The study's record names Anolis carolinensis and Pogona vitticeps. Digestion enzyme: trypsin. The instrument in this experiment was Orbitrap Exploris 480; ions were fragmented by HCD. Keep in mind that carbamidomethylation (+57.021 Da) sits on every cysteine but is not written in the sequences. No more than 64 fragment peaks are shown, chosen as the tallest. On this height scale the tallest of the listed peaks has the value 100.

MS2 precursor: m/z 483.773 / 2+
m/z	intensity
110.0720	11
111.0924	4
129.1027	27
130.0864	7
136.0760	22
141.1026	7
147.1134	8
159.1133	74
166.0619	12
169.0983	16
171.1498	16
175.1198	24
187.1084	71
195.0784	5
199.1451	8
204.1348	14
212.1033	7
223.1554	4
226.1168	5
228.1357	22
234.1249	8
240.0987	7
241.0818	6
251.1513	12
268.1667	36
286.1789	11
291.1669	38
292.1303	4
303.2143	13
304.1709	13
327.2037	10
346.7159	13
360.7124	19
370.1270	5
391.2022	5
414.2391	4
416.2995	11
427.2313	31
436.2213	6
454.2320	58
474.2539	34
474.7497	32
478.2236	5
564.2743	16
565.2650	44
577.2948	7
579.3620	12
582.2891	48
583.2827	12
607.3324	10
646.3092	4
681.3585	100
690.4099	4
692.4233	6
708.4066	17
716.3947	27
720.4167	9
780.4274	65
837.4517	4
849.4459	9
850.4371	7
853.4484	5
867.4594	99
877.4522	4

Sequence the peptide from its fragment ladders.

A precursor at m/z 483.773 with charge 2+ means a neutral mass of 965.531 Da.

y series read C-terminus first; origin at water plus a proton (19.018):
y1 147.1134: +128.0956 = K
y2 204.1348: +57.0214 = G
y3 291.1669: +87.0321 = S
y4 454.2320: +163.0651 = Y
y5 582.2891: +128.0571 = Q
y6 681.3585: +99.0694 = V
y7 780.4274: +99.0689 = V
y8 867.4594: +87.0320 = S
Mass difference, last y ion to MH+: 99.08 = V

b series read N-terminus first; origin at a proton (1.007):
b2 187.1084: +186.1011 = tentatively S + V, order unknown
b3 286.1789: +99.0705 = V

Record: peptide VSVVQYSGK, matched; mass 965.518 Da, calculated.

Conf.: good
Annotated peaks:
147.1134 → y1+ +K
204.1348 → y2+ +G
291.1669 → y3+ +S
454.2320 → y4+ +Y
582.2891 → y5+ +Q
681.3585 → y6+ +V
780.4274 → y7+ +V
867.4594 → y8+ +S
187.1084 → b2+ +VS
286.1789 → b3+ +V
129.1027 → y1-H2O+
130.0864 → y1-NH3+
436.2213 → y4-H2O+
564.2743 → y5-H2O+
565.2650 → y5-NH3+
849.4459 → y8-H2O+
850.4371 → y8-NH3+
169.0983 → b2-H2O+
268.1667 → b3-H2O+
159.1133 → a2+
171.1498 → int(VV-CO)
199.1451 → int(VV)
228.1357 → int(VQ)
292.1303 → int(QY)
327.2037 → int(VVQ)
414.2391 → int(SVVQ)
136.0760 → immonium Y